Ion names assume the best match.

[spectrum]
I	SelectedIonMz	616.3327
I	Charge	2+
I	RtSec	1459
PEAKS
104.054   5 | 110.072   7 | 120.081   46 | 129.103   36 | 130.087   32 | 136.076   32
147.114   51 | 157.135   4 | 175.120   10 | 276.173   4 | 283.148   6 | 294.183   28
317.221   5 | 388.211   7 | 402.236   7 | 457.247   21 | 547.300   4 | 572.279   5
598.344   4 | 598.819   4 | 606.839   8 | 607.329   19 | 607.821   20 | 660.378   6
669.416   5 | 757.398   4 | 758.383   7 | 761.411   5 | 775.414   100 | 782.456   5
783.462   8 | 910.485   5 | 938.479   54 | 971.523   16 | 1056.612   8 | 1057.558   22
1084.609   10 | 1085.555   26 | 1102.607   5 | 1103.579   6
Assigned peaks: F immonium = 120.081, y1-H2O = 129.103, y1-NH3 = 130.087, Y immonium = 136.076, y1 = 147.114, y2-H2O = 276.173, y2 = 294.183, b6^2+ = 388.211, y3 = 457.247, b4 = 547.300, y4 = 572.279, precursor-H2O^2+ = 607.329, precursor-NH3^2+ = 607.821, b6-H2O = 757.398, b6-NH3 = 758.383, b6 = 775.414, a7 = 910.485, b7 = 938.479, a8 = 1057.558, b8 = 1085.555
Top hit: QRVYLDYFK
Match confidence: 0.99
Molecular formula: C59H86N14O15
Calculated mass: 1230.6397 Da
Precursor mass error: +9.0 ppm
Cleavages seen: 5 of 8
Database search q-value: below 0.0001
From protein: Methionine biosynthesis MetW (DEACI_0197, A0A8S0WVG6)
Stretches of unproven order: Q1-Y4

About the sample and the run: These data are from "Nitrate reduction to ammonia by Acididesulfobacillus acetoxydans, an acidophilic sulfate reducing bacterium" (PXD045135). Biological source: Acididesulfobacillus acetoxydans. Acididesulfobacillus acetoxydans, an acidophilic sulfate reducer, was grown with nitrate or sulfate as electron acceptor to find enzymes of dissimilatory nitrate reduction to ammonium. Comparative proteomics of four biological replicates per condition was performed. Sample conditions: strain: DSM 29876; material: cells; medium: anoxic basal medium with glycerol and yeast extract; time: mid-exponential phase; treatment: nitrate as electron acceptor (20 mM nitrate). Digestion was done with trypsin. Setup: Orbitrap Exploris 480, HCD.